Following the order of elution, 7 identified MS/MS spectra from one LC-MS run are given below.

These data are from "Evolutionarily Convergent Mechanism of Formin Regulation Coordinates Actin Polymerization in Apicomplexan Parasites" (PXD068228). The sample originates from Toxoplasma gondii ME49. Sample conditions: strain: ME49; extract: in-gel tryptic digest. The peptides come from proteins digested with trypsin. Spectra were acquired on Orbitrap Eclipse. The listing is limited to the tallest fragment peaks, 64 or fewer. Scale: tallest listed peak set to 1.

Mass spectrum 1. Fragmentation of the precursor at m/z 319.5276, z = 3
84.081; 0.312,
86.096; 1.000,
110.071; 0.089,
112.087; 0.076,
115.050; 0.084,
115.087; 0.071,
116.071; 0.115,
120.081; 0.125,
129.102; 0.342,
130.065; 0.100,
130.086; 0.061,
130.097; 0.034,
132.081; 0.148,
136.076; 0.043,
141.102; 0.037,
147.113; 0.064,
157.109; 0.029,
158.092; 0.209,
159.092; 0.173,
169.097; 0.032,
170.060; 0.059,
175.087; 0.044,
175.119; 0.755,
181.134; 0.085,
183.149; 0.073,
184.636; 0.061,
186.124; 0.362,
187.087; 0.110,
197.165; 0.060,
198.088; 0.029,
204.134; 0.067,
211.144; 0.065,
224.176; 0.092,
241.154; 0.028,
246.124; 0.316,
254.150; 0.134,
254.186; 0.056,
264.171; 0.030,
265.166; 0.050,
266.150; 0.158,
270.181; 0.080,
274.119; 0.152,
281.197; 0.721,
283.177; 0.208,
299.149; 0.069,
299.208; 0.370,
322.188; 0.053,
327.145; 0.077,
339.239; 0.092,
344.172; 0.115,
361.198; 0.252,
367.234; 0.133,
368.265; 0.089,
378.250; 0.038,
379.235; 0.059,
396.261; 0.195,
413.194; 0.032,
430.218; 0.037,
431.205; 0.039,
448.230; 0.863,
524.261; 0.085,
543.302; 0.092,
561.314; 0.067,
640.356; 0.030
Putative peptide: GKLPLSWR [0.99]
Elemental formula: C45H73N13O10 | Explained intensity: 68% | Residues the ladder does not order: G1-K2
Peaks accounted for:
84.081; 0.312 immonium K-NH3,
86.096; 1.000 immonium L/I,
110.071; 0.089 none,
112.087; 0.076 immonium R-NH3,
115.050; 0.084 none,
115.087; 0.071 none,
116.071; 0.115 none,
120.081; 0.125 none,
129.102; 0.342 none,
130.065; 0.100 none,
130.086; 0.061 none,
130.097; 0.034 none,
132.081; 0.148 none,
136.076; 0.043 none,
141.102; 0.037 b3-H2O^2+,
147.113; 0.064 none,
157.109; 0.029 y1-H2O,
158.092; 0.209 y1-NH3,
159.092; 0.173 immonium W,
169.097; 0.032 b2-NH3,
170.060; 0.059 none,
175.087; 0.044 none,
175.119; 0.755 y1,
181.134; 0.085 none,
183.149; 0.073 int. LP-CO,
184.636; 0.061 none,
186.124; 0.362 b2,
187.087; 0.110 none,
197.165; 0.060 none,
198.088; 0.029 none,
204.134; 0.067 none,
211.144; 0.065 int. LP,
224.176; 0.092 none,
241.154; 0.028 none,
246.124; 0.316 int. SW-CO,
254.150; 0.134 none,
254.186; 0.056 none,
264.171; 0.030 none,
265.166; 0.050 none,
266.150; 0.158 none,
270.181; 0.080 none,
274.119; 0.152 int. SW,
281.197; 0.721 b3-H2O,
283.177; 0.208 none,
299.149; 0.069 none,
299.208; 0.370 b3,
322.188; 0.053 none,
327.145; 0.077 none,
339.239; 0.092 int. KLP,
344.172; 0.115 y2-NH3,
361.198; 0.252 y2,
367.234; 0.133 none,
368.265; 0.089 a4,
378.250; 0.038 b4-H2O,
379.235; 0.059 b4-NH3,
396.261; 0.195 b4,
413.194; 0.032 none,
430.218; 0.037 y3-H2O,
431.205; 0.039 y3-NH3,
448.230; 0.863 y3,
524.261; 0.085 none,
543.302; 0.092 y4-H2O,
561.314; 0.067 y4,
640.356; 0.030 y5-H2O

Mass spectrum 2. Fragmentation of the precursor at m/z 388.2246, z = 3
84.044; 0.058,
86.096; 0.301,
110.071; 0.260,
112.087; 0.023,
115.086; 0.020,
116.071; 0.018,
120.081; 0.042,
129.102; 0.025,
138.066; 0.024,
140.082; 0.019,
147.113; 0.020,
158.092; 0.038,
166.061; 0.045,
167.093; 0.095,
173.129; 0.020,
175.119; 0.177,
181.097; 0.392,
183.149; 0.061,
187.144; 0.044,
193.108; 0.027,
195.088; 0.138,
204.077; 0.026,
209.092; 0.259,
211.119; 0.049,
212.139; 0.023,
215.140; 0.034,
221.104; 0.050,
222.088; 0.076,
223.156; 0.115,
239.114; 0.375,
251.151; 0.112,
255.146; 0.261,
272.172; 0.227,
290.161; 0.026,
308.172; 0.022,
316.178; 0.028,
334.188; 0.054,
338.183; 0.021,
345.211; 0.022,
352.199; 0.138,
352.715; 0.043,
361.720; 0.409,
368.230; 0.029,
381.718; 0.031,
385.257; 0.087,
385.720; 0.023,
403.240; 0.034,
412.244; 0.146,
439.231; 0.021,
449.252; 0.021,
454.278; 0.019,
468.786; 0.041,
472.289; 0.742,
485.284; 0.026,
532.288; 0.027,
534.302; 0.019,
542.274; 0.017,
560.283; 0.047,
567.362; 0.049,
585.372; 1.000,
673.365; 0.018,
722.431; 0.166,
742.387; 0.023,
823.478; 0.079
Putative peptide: EPITHLSLPR [0.99]
Elemental formula: C52H87N15O15 | Explained intensity: 81% | Residues the ladder does not order: none
Peaks accounted for:
84.044; 0.058 immonium E-H2O,
86.096; 0.301 immonium L/I,
110.071; 0.260 immonium H,
112.087; 0.023 immonium R-NH3,
115.086; 0.020 none,
116.071; 0.018 none,
120.081; 0.042 none,
129.102; 0.025 none,
138.066; 0.024 none,
140.082; 0.019 none,
147.113; 0.020 none,
158.092; 0.038 y1-NH3,
166.061; 0.045 none,
167.093; 0.095 none,
173.129; 0.020 none,
175.119; 0.177 y1,
181.097; 0.392 none,
183.149; 0.061 none,
187.144; 0.044 int. IT-CO,
193.108; 0.027 none,
195.088; 0.138 none,
204.077; 0.026 none,
209.092; 0.259 b2-H2O,
211.119; 0.049 int. TH-CO,
212.139; 0.023 none,
215.140; 0.034 int. IT,
221.104; 0.050 int. TH-H2O,
222.088; 0.076 none,
223.156; 0.115 int. HL-CO,
239.114; 0.375 int. TH,
251.151; 0.112 int. HL,
255.146; 0.261 y2-NH3,
272.172; 0.227 y2,
290.161; 0.026 none,
308.172; 0.022 none,
316.178; 0.028 none,
334.188; 0.054 int. ITH-H2O,
338.183; 0.021 int. HLS,
345.211; 0.022 y9^3+,
352.199; 0.138 int. ITH,
352.715; 0.043 y6-H2O^2+,
361.720; 0.409 y6^2+,
368.230; 0.029 y3-NH3,
381.718; 0.031 none,
385.257; 0.087 y3,
385.720; 0.023 none,
403.240; 0.034 y7-H2O^2+,
412.244; 0.146 y7^2+,
439.231; 0.021 int. THLS,
449.252; 0.021 int. PITH,
454.278; 0.019 y4-H2O,
468.786; 0.041 y8^2+,
472.289; 0.742 y4,
485.284; 0.026 none,
532.288; 0.027 none,
534.302; 0.019 none,
542.274; 0.017 none,
560.283; 0.047 b5-H2O,
567.362; 0.049 y5-H2O,
585.372; 1.000 y5,
673.365; 0.018 b6-H2O,
722.431; 0.166 y6,
742.387; 0.023 none,
823.478; 0.079 y7

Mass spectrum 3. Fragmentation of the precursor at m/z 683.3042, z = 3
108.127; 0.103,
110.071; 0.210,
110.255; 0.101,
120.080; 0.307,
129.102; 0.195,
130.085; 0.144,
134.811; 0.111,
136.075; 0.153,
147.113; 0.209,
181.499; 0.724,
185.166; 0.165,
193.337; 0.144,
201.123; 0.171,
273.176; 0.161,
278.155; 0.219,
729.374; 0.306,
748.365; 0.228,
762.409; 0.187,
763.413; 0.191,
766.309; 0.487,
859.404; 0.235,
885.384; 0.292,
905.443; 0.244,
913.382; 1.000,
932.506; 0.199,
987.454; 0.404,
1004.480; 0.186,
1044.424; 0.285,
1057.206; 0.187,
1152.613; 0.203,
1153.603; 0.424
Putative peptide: DAQEHANFMQQQLNDMK [0.90]
Elemental formula: C84H130N26O30S2 | Explained intensity: 54% | Residues the ladder does not order: D1-N7, Q12-D15
Peaks accounted for:
108.127; 0.103 none,
110.071; 0.210 immonium H,
110.255; 0.101 none,
120.080; 0.307 immonium F,
129.102; 0.195 y1-H2O,
130.085; 0.144 y1-NH3,
134.811; 0.111 none,
136.075; 0.153 none,
147.113; 0.209 y1,
181.499; 0.724 none,
185.166; 0.165 none,
193.337; 0.144 none,
201.123; 0.171 none,
273.176; 0.161 none,
278.155; 0.219 y2,
729.374; 0.306 none,
748.365; 0.228 y6,
762.409; 0.187 none,
763.413; 0.191 none,
766.309; 0.487 b7,
859.404; 0.235 y7-NH3,
885.384; 0.292 a8,
905.443; 0.244 none,
913.382; 1.000 b8,
932.506; 0.199 none,
987.454; 0.404 y8-NH3,
1004.480; 0.186 y8,
1044.424; 0.285 b9,
1057.206; 0.187 none,
1152.613; 0.203 none,
1153.603; 0.424 none

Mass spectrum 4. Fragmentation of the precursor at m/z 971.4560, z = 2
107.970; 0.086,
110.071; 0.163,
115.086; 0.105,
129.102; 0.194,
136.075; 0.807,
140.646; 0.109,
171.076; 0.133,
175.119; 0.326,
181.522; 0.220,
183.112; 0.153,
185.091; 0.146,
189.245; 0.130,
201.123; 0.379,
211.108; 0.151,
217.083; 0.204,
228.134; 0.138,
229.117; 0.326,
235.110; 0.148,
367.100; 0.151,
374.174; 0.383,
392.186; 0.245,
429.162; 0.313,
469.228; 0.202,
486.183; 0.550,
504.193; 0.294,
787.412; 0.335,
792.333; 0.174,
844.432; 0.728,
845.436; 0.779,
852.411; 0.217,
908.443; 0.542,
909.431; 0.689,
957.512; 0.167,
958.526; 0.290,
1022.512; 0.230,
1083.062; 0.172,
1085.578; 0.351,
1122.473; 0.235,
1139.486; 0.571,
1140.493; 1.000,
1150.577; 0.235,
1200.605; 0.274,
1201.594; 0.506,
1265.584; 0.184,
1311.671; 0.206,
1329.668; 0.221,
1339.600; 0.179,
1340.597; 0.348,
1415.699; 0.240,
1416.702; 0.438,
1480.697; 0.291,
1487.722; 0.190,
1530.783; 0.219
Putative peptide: EVYASQDQLGGPEVM[+15.9949]FR [0.90]
Elemental formula: C84H128N22O29S | Explained intensity: 22% | Residues the ladder does not order: E1-V2, A4-L9, G10-V14, M15-F16
Peaks accounted for:
107.970; 0.086 none,
110.071; 0.163 none,
115.086; 0.105 none,
129.102; 0.194 none,
136.075; 0.807 immonium Y,
140.646; 0.109 none,
171.076; 0.133 none,
175.119; 0.326 y1,
181.522; 0.220 none,
183.112; 0.153 none,
185.091; 0.146 none,
189.245; 0.130 none,
201.123; 0.379 a2,
211.108; 0.151 b2-H2O,
217.083; 0.204 none,
228.134; 0.138 none,
229.117; 0.326 b2,
235.110; 0.148 none,
367.100; 0.151 none,
374.174; 0.383 b3-H2O,
392.186; 0.245 b3,
429.162; 0.313 none,
469.228; 0.202 y3,
486.183; 0.550 none,
504.193; 0.294 none,
787.412; 0.335 none,
792.333; 0.174 none,
844.432; 0.728 none,
845.436; 0.779 none,
852.411; 0.217 none,
908.443; 0.542 y8,
909.431; 0.689 none,
957.512; 0.167 none,
958.526; 0.290 none,
1022.512; 0.230 none,
1083.062; 0.172 none,
1085.578; 0.351 none,
1122.473; 0.235 none,
1139.486; 0.571 none,
1140.493; 1.000 none,
1150.577; 0.235 none,
1200.605; 0.274 none,
1201.594; 0.506 none,
1265.584; 0.184 none,
1311.671; 0.206 none,
1329.668; 0.221 none,
1339.600; 0.179 none,
1340.597; 0.348 none,
1415.699; 0.240 y13-CH4SO,
1416.702; 0.438 none,
1480.697; 0.291 none,
1487.722; 0.190 none,
1530.783; 0.219 none

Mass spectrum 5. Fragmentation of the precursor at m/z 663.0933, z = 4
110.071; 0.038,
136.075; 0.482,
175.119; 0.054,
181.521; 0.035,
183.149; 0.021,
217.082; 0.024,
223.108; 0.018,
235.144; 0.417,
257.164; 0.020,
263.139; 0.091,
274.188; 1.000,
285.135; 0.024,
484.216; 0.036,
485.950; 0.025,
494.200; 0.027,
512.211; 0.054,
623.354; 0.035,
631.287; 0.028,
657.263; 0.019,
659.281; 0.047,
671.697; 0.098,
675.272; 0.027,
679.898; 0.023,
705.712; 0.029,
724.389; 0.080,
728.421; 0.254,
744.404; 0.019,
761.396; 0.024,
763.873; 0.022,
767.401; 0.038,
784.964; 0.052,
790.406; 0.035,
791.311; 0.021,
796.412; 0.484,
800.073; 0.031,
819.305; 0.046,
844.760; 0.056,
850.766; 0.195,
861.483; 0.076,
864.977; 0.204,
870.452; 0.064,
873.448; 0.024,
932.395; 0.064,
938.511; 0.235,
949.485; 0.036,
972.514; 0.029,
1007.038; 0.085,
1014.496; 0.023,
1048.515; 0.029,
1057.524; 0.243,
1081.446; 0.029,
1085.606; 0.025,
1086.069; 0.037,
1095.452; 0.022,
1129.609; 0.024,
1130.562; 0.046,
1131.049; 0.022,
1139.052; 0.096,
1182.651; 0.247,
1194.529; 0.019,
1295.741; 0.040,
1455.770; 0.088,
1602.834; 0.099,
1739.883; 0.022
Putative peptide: VYSEGTHFC[+57.0215]IPLVERPVIYDVR [0.99]
Elemental formula: C121H185N31O34S | Explained intensity: 70% | Residues the ladder does not order: G5-T6, V13-R15, P16-D20
Peaks accounted for:
110.071; 0.038 immonium H,
136.075; 0.482 immonium Y,
175.119; 0.054 y1,
181.521; 0.035 none,
183.149; 0.021 none,
217.082; 0.024 int. SE,
223.108; 0.018 none,
235.144; 0.417 a2,
257.164; 0.020 y2-NH3,
263.139; 0.091 b2,
274.188; 1.000 y2,
285.135; 0.024 int. HF,
484.216; 0.036 none,
485.950; 0.025 y12^3+,
494.200; 0.027 none,
512.211; 0.054 none,
623.354; 0.035 y10^2+,
631.287; 0.028 none,
657.263; 0.019 none,
659.281; 0.047 none,
671.697; 0.098 y16^3+,
675.272; 0.027 none,
679.898; 0.023 y11^2+,
705.712; 0.029 none,
724.389; 0.080 y18^3+,
728.421; 0.254 y12^2+,
744.404; 0.019 none,
761.396; 0.024 none,
763.873; 0.022 none,
767.401; 0.038 y19^3+,
784.964; 0.052 y13^2+,
790.406; 0.035 none,
791.311; 0.021 none,
796.412; 0.484 y20^3+,
800.073; 0.031 none,
819.305; 0.046 none,
844.760; 0.056 none,
850.766; 0.195 y21^3+,
861.483; 0.076 y7,
864.977; 0.204 y14^2+,
870.452; 0.064 none,
873.448; 0.024 none,
932.395; 0.064 none,
938.511; 0.235 y15^2+,
949.485; 0.036 none,
972.514; 0.029 none,
1007.038; 0.085 y16^2+,
1014.496; 0.023 none,
1048.515; 0.029 none,
1057.524; 0.243 none,
1081.446; 0.029 b9,
1085.606; 0.025 none,
1086.069; 0.037 y18^2+,
1095.452; 0.022 none,
1129.609; 0.024 y9-NH3,
1130.562; 0.046 none,
1131.049; 0.022 none,
1139.052; 0.096 none,
1182.651; 0.247 none,
1194.529; 0.019 b10,
1295.741; 0.040 none,
1455.770; 0.088 none,
1602.834; 0.099 none,
1739.883; 0.022 none

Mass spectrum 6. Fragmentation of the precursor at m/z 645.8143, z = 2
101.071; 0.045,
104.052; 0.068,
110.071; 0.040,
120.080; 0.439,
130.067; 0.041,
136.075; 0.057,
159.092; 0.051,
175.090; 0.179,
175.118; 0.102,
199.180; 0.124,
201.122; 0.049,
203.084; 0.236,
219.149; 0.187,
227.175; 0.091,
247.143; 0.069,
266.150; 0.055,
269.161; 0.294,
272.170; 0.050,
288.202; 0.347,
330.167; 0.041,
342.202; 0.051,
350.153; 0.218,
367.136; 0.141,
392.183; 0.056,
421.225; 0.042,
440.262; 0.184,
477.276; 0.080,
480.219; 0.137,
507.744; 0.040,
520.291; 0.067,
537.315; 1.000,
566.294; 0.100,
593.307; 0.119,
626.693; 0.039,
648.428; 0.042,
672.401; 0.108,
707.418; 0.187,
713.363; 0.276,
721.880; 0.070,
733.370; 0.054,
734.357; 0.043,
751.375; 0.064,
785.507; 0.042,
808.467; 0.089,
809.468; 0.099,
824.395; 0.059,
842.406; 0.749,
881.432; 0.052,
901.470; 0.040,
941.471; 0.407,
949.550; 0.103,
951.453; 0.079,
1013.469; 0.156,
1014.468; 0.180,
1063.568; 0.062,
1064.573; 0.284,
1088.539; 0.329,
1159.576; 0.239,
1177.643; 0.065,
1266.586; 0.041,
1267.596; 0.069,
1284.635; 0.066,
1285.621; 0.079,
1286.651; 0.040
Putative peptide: MAFVEFYDLR [0.99]
Elemental formula: C61H87N13O16S | Explained intensity: 46% | Residues the ladder does not order: Y7-D8
Peaks accounted for:
101.071; 0.045 none,
104.052; 0.068 immonium M,
110.071; 0.040 none,
120.080; 0.439 immonium F,
130.067; 0.041 none,
136.075; 0.057 immonium Y,
159.092; 0.051 none,
175.090; 0.179 a2,
175.118; 0.102 y1,
199.180; 0.124 none,
201.122; 0.049 none,
203.084; 0.236 b2,
219.149; 0.187 int. FV-CO,
227.175; 0.091 none,
247.143; 0.069 int. FV,
266.150; 0.055 none,
269.161; 0.294 none,
272.170; 0.050 none,
288.202; 0.347 y2,
330.167; 0.041 none,
342.202; 0.051 none,
350.153; 0.218 b3,
367.136; 0.141 none,
392.183; 0.056 int. YDL,
421.225; 0.042 none,
440.262; 0.184 none,
477.276; 0.080 none,
480.219; 0.137 none,
507.744; 0.040 none,
520.291; 0.067 none,
537.315; 1.000 none,
566.294; 0.100 y4,
593.307; 0.119 none,
626.693; 0.039 none,
648.428; 0.042 none,
672.401; 0.108 none,
707.418; 0.187 none,
713.363; 0.276 y5,
721.880; 0.070 none,
733.370; 0.054 none,
734.357; 0.043 none,
751.375; 0.064 none,
785.507; 0.042 none,
808.467; 0.089 none,
809.468; 0.099 none,
824.395; 0.059 y6-H2O,
842.406; 0.749 y6,
881.432; 0.052 none,
901.470; 0.040 none,
941.471; 0.407 y7,
949.550; 0.103 none,
951.453; 0.079 none,
1013.469; 0.156 none,
1014.468; 0.180 none,
1063.568; 0.062 none,
1064.573; 0.284 none,
1088.539; 0.329 y8,
1159.576; 0.239 y9,
1177.643; 0.065 none,
1266.586; 0.041 none,
1267.596; 0.069 none,
1284.635; 0.066 none,
1285.621; 0.079 none,
1286.651; 0.040 none

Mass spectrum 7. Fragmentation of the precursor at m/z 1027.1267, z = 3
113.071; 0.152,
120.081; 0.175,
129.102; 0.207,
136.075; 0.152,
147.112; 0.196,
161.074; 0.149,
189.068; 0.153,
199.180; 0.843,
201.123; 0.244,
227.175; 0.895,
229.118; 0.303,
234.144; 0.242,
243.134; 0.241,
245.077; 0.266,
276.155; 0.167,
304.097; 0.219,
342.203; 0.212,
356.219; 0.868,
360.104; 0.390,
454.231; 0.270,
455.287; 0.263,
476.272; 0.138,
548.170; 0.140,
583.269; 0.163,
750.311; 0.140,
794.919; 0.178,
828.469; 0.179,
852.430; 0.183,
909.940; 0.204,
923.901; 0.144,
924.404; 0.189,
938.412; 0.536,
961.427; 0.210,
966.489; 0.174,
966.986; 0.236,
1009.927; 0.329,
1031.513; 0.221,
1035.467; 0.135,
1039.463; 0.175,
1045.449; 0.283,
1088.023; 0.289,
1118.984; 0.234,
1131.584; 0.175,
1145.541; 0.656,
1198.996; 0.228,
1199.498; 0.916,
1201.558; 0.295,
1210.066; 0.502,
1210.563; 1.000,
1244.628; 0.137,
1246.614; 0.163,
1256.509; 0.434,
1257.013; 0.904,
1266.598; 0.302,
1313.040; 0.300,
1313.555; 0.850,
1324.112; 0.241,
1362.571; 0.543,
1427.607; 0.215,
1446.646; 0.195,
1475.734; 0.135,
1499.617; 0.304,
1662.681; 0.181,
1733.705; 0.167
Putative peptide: LLEVLDC[+57.0215]FAGDIAYHYC[+57.0215]TPEEEGYSK [0.99]
Elemental formula: C137H199N31O46S2 | Explained intensity: 57% | Residues the ladder does not order: G10-D11, P19-E21, G23-Y24
Peaks accounted for:
113.071; 0.152 none,
120.081; 0.175 immonium F,
129.102; 0.207 y1-H2O,
136.075; 0.152 immonium Y,
147.112; 0.196 y1,
161.074; 0.149 none,
189.068; 0.153 none,
199.180; 0.843 a2,
201.123; 0.244 int. EV-CO,
227.175; 0.895 b2,
229.118; 0.303 int. EV,
234.144; 0.242 y2,
243.134; 0.241 int. LE,
245.077; 0.266 none,
276.155; 0.167 none,
304.097; 0.219 none,
342.203; 0.212 int. LEV,
356.219; 0.868 b3,
360.104; 0.390 none,
454.231; 0.270 y4,
455.287; 0.263 b4,
476.272; 0.138 none,
548.170; 0.140 none,
583.269; 0.163 y5,
750.311; 0.140 y12^2+,
794.919; 0.178 none,
828.469; 0.179 none,
852.430; 0.183 none,
909.940; 0.204 none,
923.901; 0.144 y15^2+,
924.404; 0.189 y15^2+ isotope,
938.412; 0.536 y8,
961.427; 0.210 none,
966.489; 0.174 none,
966.986; 0.236 none,
1009.927; 0.329 y17^2+,
1031.513; 0.221 none,
1035.467; 0.135 none,
1039.463; 0.175 y9,
1045.449; 0.283 y18^2+,
1088.023; 0.289 none,
1118.984; 0.234 y19^2+,
1131.584; 0.175 none,
1145.541; 0.656 none,
1198.996; 0.228 y20^2+,
1199.498; 0.916 y10,
1201.558; 0.295 none,
1210.066; 0.502 none,
1210.563; 1.000 none,
1244.628; 0.137 none,
1246.614; 0.163 none,
1256.509; 0.434 y21^2+,
1257.013; 0.904 y21^2+ isotope,
1266.598; 0.302 none,
1313.040; 0.300 y22^2+,
1313.555; 0.850 none,
1324.112; 0.241 none,
1362.571; 0.543 y11,
1427.607; 0.215 none,
1446.646; 0.195 none,
1475.734; 0.135 none,
1499.617; 0.304 y12,
1662.681; 0.181 y13,
1733.705; 0.167 y14